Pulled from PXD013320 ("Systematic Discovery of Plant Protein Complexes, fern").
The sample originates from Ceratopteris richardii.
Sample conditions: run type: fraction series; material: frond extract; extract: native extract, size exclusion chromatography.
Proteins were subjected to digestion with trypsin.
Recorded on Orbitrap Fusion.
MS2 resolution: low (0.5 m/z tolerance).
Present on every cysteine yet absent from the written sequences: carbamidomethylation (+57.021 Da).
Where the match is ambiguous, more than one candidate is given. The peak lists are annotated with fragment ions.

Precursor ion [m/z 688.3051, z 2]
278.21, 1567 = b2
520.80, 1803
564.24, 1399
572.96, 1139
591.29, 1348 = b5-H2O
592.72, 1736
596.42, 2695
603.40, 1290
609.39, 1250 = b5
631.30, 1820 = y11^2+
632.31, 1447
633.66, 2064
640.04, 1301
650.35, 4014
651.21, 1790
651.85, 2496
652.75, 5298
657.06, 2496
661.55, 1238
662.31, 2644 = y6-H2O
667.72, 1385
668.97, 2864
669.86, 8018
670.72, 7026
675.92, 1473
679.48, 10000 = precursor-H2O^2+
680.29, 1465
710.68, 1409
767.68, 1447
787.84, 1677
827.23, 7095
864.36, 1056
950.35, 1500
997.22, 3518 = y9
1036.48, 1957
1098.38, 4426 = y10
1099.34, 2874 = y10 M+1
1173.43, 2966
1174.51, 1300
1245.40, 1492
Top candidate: NYTETSGM(ox)ETVK
Estimated confidence: 0.90
PTMs: oxidation on M8
Elemental formula: C56H90N14O24S
Mass error: -1.2 ppm
Intensity explained: 28%
Cleavages seen: 4 of 11
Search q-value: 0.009
Protein match: Proteasome subunit alpha type (KP509_01G018100, A0A8T2VEI1)
Position in protein: 177-188
Protein's organism: Ceratopteris richardii